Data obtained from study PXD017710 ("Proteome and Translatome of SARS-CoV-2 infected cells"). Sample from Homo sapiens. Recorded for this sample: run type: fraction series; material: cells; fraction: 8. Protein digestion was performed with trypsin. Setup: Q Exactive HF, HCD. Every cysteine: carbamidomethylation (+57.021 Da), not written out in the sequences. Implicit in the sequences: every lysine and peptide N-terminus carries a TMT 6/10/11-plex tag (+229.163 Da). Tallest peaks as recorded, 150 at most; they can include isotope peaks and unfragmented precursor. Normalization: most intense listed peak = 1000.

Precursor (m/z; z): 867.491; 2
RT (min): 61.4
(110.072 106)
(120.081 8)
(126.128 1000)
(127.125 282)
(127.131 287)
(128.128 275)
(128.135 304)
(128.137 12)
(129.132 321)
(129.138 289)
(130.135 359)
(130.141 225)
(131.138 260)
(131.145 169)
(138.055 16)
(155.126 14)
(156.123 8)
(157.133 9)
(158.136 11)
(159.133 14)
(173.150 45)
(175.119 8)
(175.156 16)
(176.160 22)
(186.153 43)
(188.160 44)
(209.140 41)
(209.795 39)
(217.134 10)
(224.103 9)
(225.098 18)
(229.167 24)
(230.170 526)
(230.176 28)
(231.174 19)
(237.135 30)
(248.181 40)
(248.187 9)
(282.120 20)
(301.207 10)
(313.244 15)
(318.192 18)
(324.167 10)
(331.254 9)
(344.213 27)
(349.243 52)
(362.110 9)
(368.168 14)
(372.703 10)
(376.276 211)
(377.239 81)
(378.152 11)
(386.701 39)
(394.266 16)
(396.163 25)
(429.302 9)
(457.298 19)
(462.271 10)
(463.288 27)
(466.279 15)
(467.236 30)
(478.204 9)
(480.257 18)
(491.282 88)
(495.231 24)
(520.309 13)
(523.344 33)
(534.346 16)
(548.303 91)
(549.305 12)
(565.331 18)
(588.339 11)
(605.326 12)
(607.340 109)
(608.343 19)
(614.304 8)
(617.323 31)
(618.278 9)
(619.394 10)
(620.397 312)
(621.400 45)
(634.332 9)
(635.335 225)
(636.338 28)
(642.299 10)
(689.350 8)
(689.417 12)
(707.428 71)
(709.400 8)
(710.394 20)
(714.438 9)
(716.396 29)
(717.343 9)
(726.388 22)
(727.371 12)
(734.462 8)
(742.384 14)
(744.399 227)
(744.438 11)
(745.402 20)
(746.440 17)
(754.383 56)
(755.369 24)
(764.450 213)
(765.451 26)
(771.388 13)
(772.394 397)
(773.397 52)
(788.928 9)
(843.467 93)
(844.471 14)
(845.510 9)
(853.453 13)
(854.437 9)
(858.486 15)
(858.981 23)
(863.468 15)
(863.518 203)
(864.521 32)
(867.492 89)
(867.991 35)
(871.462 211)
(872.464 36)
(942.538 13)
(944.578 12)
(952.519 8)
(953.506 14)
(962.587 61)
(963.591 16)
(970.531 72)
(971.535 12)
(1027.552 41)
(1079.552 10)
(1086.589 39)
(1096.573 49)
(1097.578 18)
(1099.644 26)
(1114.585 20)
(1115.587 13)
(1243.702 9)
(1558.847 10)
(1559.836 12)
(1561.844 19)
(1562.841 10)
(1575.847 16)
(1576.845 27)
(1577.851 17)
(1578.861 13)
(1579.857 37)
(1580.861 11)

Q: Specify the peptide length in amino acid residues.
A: It contains 12 residues.

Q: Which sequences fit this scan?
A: FNGSHVVGSPFK - 99%

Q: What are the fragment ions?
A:
- imm H, 110.072
- imm F, 120.081
- reporter ion, 126.128
- reporter ion, 127.125
- reporter ion, 127.131
- reporter ion, 128.128
- reporter ion, 128.135
- reporter ion, 128.137
- reporter ion, 129.132
- reporter ion, 129.138
- reporter ion, 130.135
- reporter ion, 130.141
- reporter ion, 131.138
- reporter ion, 131.145
- internal HV-28, 209.140
- internal SH, 225.098
- whole tag, 230.170
- whole tag iso1, 231.174
- internal HV, 237.135
- internal GSH, 282.120
- internal SHV, 324.167
- a1, 349.243
- y1, 376.276
- b1, 377.239
- internal NGSH, 396.163
- a2, 463.288
- b2, 491.282
- a3, 520.309
- y2, 523.344
- b3, 548.303
- b3 iso1, 549.305
- a4, 607.340
- a4 iso1, 608.343
- b4-18, 617.323
- y3, 620.397
- y3 iso1, 621.400
- b4, 635.335
- b4 iso1, 636.338
- y4-18, 689.417
- y4, 707.428
- a5, 744.399
- a5 iso1, 745.402
- y5-18, 746.440
- b5-18, 754.383
- b5-17, 755.369
- y5, 764.450
- y5 iso1, 765.451
- b5, 772.394
- b5 iso1, 773.397
- a6, 843.467
- a6 iso1, 844.471
- y6-18, 845.510
- b6-18, 853.453
- b6-17, 854.437
- parent-18^2+, 858.486
- parent-17^2+, 858.981
- y6, 863.518
- y6 iso1, 864.521
- parent^2+, 867.492
- parent^2+ iso1, 867.991
- b6, 871.462
- b6 iso1, 872.464
- a7, 942.538
- y7-18, 944.578
- b7-18, 952.519
- b7-17, 953.506
- y7, 962.587
- y7 iso1, 963.591
- b7, 970.531
- b7 iso1, 971.535
- b8, 1027.552
- a9, 1086.589
- b9-18, 1096.573
- b9-18 iso1, 1097.578
- y8, 1099.644
- b9, 1114.585
- b9 iso1, 1115.587
- y10, 1243.702

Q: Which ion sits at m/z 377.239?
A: The peak at m/z 377.239 belongs to b1, i.e. the first residue (F), charge 1+.

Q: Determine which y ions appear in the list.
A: y1, y2, y3, y4, y5, y6, y7, y8 and y10.

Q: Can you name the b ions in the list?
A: b1, b2, b3, b4, b5, b6, b7, b8 and b9.